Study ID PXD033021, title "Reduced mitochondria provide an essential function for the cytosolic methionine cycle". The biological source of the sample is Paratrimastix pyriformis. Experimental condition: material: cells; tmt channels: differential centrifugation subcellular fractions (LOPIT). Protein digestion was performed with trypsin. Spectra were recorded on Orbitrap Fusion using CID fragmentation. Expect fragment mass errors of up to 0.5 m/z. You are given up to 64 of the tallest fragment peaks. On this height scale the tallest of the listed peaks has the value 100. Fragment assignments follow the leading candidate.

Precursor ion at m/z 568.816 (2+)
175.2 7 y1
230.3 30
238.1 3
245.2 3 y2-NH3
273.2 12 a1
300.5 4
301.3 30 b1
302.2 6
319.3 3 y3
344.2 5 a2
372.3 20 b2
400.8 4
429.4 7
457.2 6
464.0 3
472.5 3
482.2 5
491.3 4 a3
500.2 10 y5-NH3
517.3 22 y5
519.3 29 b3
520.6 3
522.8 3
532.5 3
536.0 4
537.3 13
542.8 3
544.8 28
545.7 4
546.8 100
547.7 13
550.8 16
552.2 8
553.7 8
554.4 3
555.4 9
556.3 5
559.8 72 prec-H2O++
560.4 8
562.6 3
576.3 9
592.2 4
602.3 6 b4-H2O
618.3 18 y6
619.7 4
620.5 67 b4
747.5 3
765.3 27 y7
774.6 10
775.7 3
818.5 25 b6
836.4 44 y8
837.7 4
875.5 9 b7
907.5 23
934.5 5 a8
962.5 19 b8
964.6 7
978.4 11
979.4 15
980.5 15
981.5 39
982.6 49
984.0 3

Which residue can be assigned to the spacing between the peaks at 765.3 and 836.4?
gap=71.1; residue=alanine (A); residue mass=71.0

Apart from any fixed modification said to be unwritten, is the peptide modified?
Yes, it is modified: a TMT 6/10/11-plex tag on the N-terminus.

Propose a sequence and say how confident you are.
(tmt)-AAFTPTGSR
Probability: 99%